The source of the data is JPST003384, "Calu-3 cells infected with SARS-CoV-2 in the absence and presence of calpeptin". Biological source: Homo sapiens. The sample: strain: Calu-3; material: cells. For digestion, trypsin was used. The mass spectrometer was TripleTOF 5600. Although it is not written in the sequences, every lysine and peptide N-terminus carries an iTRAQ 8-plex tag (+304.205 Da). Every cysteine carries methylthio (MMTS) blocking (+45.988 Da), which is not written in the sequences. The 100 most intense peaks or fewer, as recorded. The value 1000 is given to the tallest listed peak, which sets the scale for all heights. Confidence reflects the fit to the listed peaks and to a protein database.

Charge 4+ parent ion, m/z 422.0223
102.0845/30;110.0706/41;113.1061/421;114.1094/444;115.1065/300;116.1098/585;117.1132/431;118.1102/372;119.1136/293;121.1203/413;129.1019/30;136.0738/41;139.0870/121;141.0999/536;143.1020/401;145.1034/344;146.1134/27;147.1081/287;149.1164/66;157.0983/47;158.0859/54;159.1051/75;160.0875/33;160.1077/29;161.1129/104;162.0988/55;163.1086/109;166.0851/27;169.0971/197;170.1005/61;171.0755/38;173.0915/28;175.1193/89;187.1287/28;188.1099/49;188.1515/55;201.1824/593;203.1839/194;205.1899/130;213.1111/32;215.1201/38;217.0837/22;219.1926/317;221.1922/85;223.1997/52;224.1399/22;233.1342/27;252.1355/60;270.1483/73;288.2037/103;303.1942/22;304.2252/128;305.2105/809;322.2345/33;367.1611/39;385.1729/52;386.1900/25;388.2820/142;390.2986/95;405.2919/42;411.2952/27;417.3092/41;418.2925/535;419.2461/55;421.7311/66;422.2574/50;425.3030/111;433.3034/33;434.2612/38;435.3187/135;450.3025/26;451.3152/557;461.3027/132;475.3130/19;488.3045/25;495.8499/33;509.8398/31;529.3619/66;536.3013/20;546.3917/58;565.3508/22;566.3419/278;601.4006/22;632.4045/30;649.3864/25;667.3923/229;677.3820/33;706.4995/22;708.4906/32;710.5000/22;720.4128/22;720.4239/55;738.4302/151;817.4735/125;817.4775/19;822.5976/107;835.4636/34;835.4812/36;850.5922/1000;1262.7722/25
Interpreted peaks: 850.5922 = b2, 305.2105 = intact tag, 116.1098 = tag reporter, 451.3152 = y1, 418.2925 = b1, 114.1094 = tag reporter, 117.1132 = tag reporter, 113.1061 = tag reporter, 121.1203 = tag reporter, 118.1102 = tag reporter, 115.1065 = tag reporter, 119.1136 = tag reporter, 566.3419 = y2, 667.3923 = y3, 738.4302 = y4, 817.4735 = y5-H2O, 822.5976 = a2, 390.2986 = a1, 720.4239 = y4-H2O, 385.1729 = int PATD, 835.4812 = y5, 433.3034 = y1-H2O, 509.8398 = b4²⁺, 649.3864 = y3-H2O
First choice: LKPATDK - 0.99
Elemental formula: C55[13C]21H133N18[15N]3O20 | Share of listed intensity explained: 54% | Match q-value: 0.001 | Protein: Calpastatin (CAST, P20810) | Residues: 341-347 | Protein's organism: Homo sapiens